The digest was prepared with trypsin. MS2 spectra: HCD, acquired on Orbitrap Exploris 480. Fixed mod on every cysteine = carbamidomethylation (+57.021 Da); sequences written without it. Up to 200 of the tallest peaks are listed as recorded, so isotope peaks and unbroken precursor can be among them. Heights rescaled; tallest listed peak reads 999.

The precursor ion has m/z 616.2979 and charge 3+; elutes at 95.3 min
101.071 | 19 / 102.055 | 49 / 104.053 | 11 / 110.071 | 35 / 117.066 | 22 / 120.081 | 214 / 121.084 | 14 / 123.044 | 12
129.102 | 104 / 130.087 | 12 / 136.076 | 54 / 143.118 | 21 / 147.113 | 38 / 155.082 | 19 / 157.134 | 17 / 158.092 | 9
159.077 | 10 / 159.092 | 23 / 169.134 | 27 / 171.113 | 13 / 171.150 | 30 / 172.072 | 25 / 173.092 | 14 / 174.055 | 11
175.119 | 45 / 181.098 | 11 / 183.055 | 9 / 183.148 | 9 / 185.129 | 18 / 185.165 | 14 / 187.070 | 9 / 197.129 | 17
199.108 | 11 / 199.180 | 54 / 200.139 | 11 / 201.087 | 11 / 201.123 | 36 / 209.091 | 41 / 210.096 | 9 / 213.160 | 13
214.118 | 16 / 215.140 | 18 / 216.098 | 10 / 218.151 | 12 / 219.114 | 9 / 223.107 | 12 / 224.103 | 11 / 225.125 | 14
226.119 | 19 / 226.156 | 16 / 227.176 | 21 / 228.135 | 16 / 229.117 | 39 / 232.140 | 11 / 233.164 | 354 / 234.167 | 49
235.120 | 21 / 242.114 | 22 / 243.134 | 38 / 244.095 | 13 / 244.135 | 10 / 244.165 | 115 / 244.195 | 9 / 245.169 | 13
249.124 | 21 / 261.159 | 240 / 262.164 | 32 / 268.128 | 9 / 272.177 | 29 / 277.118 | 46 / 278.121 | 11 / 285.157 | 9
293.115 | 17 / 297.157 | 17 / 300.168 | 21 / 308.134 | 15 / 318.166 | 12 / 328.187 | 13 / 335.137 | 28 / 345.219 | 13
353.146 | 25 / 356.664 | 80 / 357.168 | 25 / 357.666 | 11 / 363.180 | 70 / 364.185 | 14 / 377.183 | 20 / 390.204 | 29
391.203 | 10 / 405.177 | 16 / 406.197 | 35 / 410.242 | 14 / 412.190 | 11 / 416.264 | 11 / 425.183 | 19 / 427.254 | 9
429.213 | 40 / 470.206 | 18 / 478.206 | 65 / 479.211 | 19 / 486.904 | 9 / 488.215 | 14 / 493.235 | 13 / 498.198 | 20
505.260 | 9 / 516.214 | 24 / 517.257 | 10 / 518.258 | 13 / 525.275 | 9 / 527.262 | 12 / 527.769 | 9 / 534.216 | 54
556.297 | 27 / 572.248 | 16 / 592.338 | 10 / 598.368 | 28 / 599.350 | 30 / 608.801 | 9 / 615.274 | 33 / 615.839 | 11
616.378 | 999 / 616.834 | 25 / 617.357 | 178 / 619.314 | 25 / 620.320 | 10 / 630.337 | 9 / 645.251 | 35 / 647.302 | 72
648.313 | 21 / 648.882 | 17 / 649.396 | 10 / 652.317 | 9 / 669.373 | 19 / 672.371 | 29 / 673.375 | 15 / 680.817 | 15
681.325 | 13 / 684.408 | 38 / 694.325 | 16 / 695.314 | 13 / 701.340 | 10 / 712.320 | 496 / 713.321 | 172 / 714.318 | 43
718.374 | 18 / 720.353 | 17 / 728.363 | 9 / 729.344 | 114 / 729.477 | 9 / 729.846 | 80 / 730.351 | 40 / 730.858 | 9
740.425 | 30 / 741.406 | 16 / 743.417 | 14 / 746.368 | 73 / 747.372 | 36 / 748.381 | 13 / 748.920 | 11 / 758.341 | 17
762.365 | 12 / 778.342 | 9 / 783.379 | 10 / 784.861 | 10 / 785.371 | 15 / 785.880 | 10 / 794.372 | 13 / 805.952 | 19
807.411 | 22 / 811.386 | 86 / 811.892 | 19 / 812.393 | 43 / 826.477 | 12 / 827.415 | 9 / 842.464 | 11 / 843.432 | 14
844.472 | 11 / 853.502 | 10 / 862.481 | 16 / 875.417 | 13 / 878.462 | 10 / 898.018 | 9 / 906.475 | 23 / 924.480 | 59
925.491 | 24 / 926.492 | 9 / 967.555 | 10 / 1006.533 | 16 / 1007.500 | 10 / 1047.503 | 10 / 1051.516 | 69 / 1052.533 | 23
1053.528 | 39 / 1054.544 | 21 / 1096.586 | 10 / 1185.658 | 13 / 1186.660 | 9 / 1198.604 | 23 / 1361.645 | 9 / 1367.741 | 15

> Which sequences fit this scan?
1) LFEPGSYELVPHDGMR | 0.99

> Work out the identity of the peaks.
102.055 → immonium E
104.053 → immonium M
110.071 → immonium H
120.081 → immonium F
121.084 → immonium F+i
136.076 → immonium Y
155.082 → int. PG
158.092 → y1-17
169.134 → int. VP-28
175.119 → y1
185.165 → int. LV-28
197.129 → int. VP
213.160 → int. LV
215.140 → int. EL-28
224.103 → int. PGS-18
225.125 → int. EL-18
233.164 → a2
234.167 → a2+i
235.120 → int. PH
242.114 → int. PGS
243.134 → int. EL
244.135 → int. EL+i
249.124 → int. FE-28
261.159 → b2
262.164 → b2+i
277.118 → int. FE
278.121 → int. FE+i
293.115 → int. YE
308.134 → y5^2
356.664 → y6^2
357.168 → y6^2+i
357.666 → y6^2+2i
363.180 → y3
364.185 → y3+i
390.204 → b3
391.203 → b3+i
405.177 → int. PGSY
406.197 → y7^2
478.206 → y4
479.211 → y4+i
518.258 → y9-18^2
527.262 → y9^2
527.769 → y9^2+i
534.216 → int. PGSYE
647.302 → int. PGSYEL
680.817 → y12^2
681.325 → y12^2+i
712.320 → y6
713.321 → y6+i
729.344 → y13^2
729.846 → y13^2+i
730.351 → y13^2+2i
730.858 → y13^2+3i
762.365 → b14-18^2
784.861 → y14-18^2
794.372 → b7
811.386 → y7
812.393 → y7+i
924.480 → y8
925.491 → y8+i
926.492 → y8+2i

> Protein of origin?
Acetyltransferase component of pyruvate dehydrogenase complex (pdhC, Q1MH32, Rhizobium johnstonii), residues 215 to 230 (not unique: other genes encoding it, 17).

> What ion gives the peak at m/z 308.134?
Peak m/z 308.134 -> y5^2: the last 5 residues (HDGMR), charge 2+.